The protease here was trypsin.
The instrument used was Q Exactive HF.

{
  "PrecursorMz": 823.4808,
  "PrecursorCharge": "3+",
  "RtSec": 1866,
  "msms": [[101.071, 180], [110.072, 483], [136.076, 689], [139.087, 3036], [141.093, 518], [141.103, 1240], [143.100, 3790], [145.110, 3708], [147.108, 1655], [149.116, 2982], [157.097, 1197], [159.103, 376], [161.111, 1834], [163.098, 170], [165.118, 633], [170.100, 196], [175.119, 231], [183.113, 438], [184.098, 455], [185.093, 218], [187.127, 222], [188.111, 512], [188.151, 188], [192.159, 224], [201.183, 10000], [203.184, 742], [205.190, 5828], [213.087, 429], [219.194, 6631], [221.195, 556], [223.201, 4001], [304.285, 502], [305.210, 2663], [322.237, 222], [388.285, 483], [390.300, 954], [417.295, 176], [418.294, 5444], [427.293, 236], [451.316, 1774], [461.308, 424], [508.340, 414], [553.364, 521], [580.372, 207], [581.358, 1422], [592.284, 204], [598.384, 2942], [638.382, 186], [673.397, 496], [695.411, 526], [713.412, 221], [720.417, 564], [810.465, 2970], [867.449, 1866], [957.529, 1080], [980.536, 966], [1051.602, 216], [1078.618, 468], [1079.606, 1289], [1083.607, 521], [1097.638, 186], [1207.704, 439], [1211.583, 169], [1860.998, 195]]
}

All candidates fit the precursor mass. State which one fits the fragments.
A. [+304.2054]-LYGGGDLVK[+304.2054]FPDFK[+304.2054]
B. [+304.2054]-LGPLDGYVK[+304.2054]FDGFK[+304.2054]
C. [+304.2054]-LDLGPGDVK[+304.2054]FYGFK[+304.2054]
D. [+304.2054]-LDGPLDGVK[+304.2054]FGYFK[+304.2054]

Candidate A, [+304.2054]-LYGGGDLVK[+304.2054]FPDFK[+304.2054].

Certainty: confident
Identified fragments: 451.316 y1 | 598.384 y2 | 713.412 y3 | 810.465 y4 | 957.529 y5 | 418.294 b1 | 581.358 b2 | 638.382 b3 | 695.411 b4 | 867.449 b6 | 980.536 b7 | 1079.606 b8 | 580.372 y2-18 | 390.300 a1 | 553.364 a2 | 1051.602 a8 | 136.076 Y immonium | 305.210 tag ion